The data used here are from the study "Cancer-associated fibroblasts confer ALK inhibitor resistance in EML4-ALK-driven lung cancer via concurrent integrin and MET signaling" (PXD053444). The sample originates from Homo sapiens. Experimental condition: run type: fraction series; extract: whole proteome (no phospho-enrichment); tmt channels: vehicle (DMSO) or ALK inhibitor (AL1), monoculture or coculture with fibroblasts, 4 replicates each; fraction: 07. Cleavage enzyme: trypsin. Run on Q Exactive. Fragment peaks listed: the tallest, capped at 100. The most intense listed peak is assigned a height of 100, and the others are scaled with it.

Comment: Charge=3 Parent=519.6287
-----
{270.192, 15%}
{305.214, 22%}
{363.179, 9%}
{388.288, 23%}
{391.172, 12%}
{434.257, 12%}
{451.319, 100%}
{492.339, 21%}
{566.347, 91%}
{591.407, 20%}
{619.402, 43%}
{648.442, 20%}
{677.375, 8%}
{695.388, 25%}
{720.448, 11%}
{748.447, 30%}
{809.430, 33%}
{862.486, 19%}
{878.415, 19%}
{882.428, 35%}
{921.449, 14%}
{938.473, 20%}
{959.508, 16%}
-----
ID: IRLHVENEDK[TMTpro] (prob. 99%)
Elemental formula: C61[13C]7H114N18[15N]2O21
Monoisotopic mass: 1555.8643 Da
Precursor mass error: -0.0 ppm
From protein: Coatomer subunit delta (ARCN1, P48444)
Position in protein: 313-322
Organism: Homo sapiens
Order not shown by the fragments: I1-R2, L3-V5
Peak annotations: 270.19 b2 | 305.21 whole tag | 451.32 y1 | 566.35 y2 | 591.41 a5 | 619.40 b5 | 677.38 y3-H2O | 695.39 y3 | 720.45 a6 | 748.45 b6 | 809.43 y4 | 862.49 b7 | 921.45 y5-NH3 | 938.47 y5